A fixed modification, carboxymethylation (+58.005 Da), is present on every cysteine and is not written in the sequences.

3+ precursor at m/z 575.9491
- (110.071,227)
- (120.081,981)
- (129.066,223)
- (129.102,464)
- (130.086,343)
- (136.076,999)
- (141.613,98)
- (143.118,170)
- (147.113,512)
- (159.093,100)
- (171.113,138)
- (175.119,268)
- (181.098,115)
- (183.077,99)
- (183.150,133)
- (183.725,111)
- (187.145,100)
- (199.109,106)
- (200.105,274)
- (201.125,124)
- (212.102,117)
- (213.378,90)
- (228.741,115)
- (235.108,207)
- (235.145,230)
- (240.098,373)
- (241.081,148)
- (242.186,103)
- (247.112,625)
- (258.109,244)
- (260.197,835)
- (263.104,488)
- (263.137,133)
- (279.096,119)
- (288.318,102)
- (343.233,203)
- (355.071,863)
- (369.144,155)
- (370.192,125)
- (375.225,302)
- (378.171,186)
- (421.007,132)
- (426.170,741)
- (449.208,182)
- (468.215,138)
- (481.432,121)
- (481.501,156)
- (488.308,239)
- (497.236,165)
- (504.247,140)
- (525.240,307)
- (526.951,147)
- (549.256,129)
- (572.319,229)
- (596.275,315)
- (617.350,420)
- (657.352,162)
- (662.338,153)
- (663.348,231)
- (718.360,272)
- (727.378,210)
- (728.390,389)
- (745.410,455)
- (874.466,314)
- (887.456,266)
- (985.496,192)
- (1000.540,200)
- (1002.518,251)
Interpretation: FDYVAQQEQELDIK
Match probability: 99%
Chemical formula: C77H116N18O27; Calculated mass: 1724.8257 Da; Precursor mass error: -0.2 ppm; Matched intensity: 58%; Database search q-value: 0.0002; From protein: SH2/SH3 adapter protein NCK1 (NCK1, P16333); Position in protein: 11-24; Species: Homo sapiens; Precursor neutral mass: 1724.825 Da
Peak identities: 120.081 imm F; 129.102 y1-H2O+; 130.086 y1-NH3+; 136.076 imm Y; 143.118 internal VA-CO; 147.113 y1+; 171.113 internal VA; 200.105 internal AQ; 235.108 a2+; 240.098 internal QE-H2O; 242.186 y2-H2O+; 258.109 internal QE; 260.197 y2+; 263.104 b2+; 375.225 y3+; 378.171 internal DYV; 426.170 b3+; 449.208 internal DYVA; 488.308 y4+; 525.240 b4+; 596.275 b5+; 617.350 y5+; 728.390 y6-NH3+; 745.410 y6+; 874.466 y7+; 985.496 y8-NH3+; 1002.518 y8+

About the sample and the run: This sample is of Homo sapiens origin. Sample conditions: material: immortalized podocytes, streptavidin pulldown; treatment: BioID bait Rac1; genotype: nucleotide-free mutant. The digestion used trypsin. MS/MS acquired on Orbitrap Fusion.